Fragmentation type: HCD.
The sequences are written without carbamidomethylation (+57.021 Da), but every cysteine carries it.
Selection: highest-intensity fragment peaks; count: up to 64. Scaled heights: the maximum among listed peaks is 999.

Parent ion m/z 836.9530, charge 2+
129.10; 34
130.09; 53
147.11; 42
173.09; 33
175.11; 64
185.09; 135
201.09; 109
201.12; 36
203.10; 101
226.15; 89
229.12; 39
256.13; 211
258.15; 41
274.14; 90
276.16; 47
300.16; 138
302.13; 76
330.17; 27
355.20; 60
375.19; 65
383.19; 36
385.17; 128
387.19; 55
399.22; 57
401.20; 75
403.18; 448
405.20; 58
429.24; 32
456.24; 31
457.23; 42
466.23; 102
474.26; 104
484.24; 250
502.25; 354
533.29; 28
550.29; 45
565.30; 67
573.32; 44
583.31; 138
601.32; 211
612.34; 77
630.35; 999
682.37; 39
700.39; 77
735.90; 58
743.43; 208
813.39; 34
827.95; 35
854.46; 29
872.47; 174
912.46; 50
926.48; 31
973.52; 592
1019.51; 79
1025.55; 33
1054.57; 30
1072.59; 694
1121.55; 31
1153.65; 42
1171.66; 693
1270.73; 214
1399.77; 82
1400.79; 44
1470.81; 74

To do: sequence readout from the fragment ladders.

Neutral mass 1671.891 Da (precursor m/z 836.9530, 2+).

Here is the y series, read from the C-terminus and starting from water plus a proton (19.018):
y1 147.11: +128.09 = K
y2 276.16: +129.05 = E
y3 405.20: +129.04 = E
y4 533.29: +128.09 = K
y5 630.35: +97.06 = P
y6 743.43: +113.08 = L/I
y7 872.47: +129.04 = E
y8 973.52: +101.05 = T
y9 1072.59: +99.07 = V
y10 1171.66: +99.07 = V
y11 1270.73: +99.07 = V
y12 1399.77: +129.04 = E
y13 1470.81: +71.04 = A
From the end of the y ladder to the whole peptide (MH+): 202.09 = a gap (could be A + M, or T + T, in either order)

The b ions, taken from the N-terminus, build up from a proton (1.007):
b2 203.10: +202.09 = a gap (could be A + M, or T + T, in either order)
b3 274.14: +71.04 = A
b4 403.18: +129.04 = E
b5 502.25: +99.07 = V
b6 601.32: +99.07 = V
b7 700.39: +99.07 = V

Partial sequence: [202.09 Da]AEVVVTELPKEEK. L is written for L/I.

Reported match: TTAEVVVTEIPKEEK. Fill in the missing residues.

202.09: TT, 202.095 by calculation
Calculated mass 1671.893 Da; observed 1671.891 Da.

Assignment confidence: firm, 99%
Peak assignments: {"147.11": "y1+", "276.16": "y2+", "405.20": "y3+", "533.29": "y4+", "630.35": "y5+", "743.43": "y6+", "872.47": "y7+", "973.52": "y8+", "1072.59": "y9+", "1171.66": "y10+", "1270.73": "y11+", "1399.77": "y12+", "1470.81": "y13+", "735.90": "y13++", "203.10": "b2+", "274.14": "b3+", "403.18": "b4+", "502.25": "b5+", "601.32": "b6+", "700.39": "b7+", "129.10": "y1-H2O+", "130.09": "y1-NH3+", "258.15": "y2-H2O+", "387.19": "y3-H2O+", "612.34": "y5-H2O+", "854.46": "y7-H2O+", "1054.57": "y9-H2O+", "1153.65": "y10-H2O+", "185.09": "b2-H2O+", "256.13": "b3-H2O+", "385.17": "b4-H2O+", "484.24": "b5-H2O+", "583.31": "b6-H2O+", "682.37": "b7-H2O+", "912.46": "b9-H2O+", "1025.55": "b10-H2O+", "175.11": "a2+", "375.19": "a4+", "474.26": "a5+", "573.32": "a6+", "827.95": "precursor-H2O++", "173.09": "int. TA", "201.09": "int. AE", "201.12": "int. VT", "226.15": "int. PK", "229.12": "int. EV", "300.16": "int. AEV", "302.13": "int. TAE", "330.17": "int. VTE", "355.20": "int. PKE", "399.22": "int. AEVV", "401.20": "int. TAEV", "429.24": "int. VVTE"}